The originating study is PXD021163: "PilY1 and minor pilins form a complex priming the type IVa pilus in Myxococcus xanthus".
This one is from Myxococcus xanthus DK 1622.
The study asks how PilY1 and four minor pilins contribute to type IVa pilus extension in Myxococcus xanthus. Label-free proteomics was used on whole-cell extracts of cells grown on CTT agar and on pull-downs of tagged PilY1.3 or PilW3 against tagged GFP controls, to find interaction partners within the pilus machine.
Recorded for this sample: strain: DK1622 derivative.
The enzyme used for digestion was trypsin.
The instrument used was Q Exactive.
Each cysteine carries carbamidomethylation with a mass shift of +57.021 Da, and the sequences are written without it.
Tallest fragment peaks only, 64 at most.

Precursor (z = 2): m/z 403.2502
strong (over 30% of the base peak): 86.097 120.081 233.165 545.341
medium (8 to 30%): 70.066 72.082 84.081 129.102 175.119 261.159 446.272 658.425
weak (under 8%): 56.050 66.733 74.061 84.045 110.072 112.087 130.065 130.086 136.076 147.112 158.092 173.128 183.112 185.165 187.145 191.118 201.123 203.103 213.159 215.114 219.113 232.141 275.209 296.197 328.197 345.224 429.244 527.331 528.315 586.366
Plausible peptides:
* FLVTLGR	0.99
Elemental formula: C38H64N10O9; Monoisotopic mass: 804.4858 Da; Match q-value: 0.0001; Protein match: DNA helicase (MXAN_5972, Q1CZR6); Protein positions: 61-67; Precursor neutral mass: 804.486 Da; Order not fixed by the main ion series: none
Assignments: 120.081 immonium F, 233.165 a2, 86.097 immonium L/I, 545.341 y5, 446.272 y4, 72.082 immonium V, 261.159 b2, 175.119 y1, 658.425 y6, 201.123 internal VT, 345.224 y3, 74.061 immonium T, 232.141 y2, 185.165 internal LV-CO, 215.114 y2-NH3, 328.197 y3-NH3, 158.092 y1-NH3, 527.331 y5-H2O, 112.087 immonium R-NH3, 173.128 internal VT-CO, 183.112 internal VT-H2O, 213.159 internal LV, 528.315 y5-NH3, 429.244 y4-NH3